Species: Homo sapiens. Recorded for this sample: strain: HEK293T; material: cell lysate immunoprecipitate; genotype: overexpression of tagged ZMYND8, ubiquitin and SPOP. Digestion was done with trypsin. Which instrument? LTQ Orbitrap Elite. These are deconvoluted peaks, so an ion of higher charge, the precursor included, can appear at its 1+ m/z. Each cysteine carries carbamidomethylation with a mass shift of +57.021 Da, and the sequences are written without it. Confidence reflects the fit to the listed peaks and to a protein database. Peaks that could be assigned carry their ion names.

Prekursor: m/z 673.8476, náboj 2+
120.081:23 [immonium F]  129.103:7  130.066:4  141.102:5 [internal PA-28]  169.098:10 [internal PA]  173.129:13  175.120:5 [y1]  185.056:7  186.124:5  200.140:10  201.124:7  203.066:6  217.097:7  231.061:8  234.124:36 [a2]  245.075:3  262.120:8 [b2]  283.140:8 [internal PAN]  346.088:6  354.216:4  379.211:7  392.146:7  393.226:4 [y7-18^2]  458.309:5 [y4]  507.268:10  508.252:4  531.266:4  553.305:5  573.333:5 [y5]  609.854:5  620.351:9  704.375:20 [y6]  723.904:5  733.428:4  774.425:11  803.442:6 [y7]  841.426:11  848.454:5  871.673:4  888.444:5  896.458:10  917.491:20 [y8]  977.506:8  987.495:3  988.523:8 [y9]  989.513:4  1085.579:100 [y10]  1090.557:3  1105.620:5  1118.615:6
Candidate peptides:
  NFPANVMDVIAR (near certain)
PTMs: none | Molecular formula: C59H95N17O17S | Theoretical neutral mass: 1345.6813 Da | Mass error: -0.5 ppm | Explained intensity: 54% | Organism: Homo sapiens | Cleavage: one end was not made by the enzyme